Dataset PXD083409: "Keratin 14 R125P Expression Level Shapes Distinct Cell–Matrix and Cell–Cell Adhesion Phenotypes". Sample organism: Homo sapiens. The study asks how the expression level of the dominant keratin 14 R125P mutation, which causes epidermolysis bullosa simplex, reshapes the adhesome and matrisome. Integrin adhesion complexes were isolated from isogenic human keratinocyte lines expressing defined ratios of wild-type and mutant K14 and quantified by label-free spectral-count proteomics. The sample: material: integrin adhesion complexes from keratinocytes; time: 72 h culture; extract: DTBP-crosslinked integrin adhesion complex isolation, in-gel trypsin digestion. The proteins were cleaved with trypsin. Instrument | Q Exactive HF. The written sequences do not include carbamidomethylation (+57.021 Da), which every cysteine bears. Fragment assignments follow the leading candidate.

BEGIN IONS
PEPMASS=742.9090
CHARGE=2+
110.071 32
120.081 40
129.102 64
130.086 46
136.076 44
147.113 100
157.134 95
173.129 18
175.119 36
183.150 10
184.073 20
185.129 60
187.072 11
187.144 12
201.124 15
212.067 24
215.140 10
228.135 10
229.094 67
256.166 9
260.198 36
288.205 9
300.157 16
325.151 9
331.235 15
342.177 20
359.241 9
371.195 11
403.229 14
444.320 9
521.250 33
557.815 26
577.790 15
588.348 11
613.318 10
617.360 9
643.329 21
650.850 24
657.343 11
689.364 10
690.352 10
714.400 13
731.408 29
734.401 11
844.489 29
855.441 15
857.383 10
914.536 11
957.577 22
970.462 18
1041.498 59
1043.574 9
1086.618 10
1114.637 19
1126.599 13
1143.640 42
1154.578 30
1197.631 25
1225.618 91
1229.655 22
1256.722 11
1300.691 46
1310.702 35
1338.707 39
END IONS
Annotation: [(147.113, "y1+"), (260.198, "y2+"), (331.235, "y3+"), (444.320, "y4+"), (914.536, "y8+"), (1043.574, "y9+"), (1114.637, "y10+"), (557.815, "y10++"), (1229.655, "y11+"), (1300.691, "y12+"), (650.850, "y12++"), (185.129, "b2+"), (256.166, "b3+"), (371.195, "b4+"), (855.441, "b8+"), (1041.498, "b10+"), (521.250, "b10++"), (1154.578, "b11+"), (577.790, "b11++"), (1225.618, "b12+"), (613.318, "b12++"), (1338.707, "b13+"), (129.102, "y1-H2O+"), (130.086, "y1-NH3+"), (157.134, "a2+"), (1197.631, "a12+"), (1310.702, "a13+"), (734.401, "p-NH3++"), (187.072, "internal AD"), (300.157, "internal IAD")]
Candidates, best first:
1. AIADAEQRGELAIK (prob. 0.50)
2. AIADAEQRGELALK (prob. 0.50)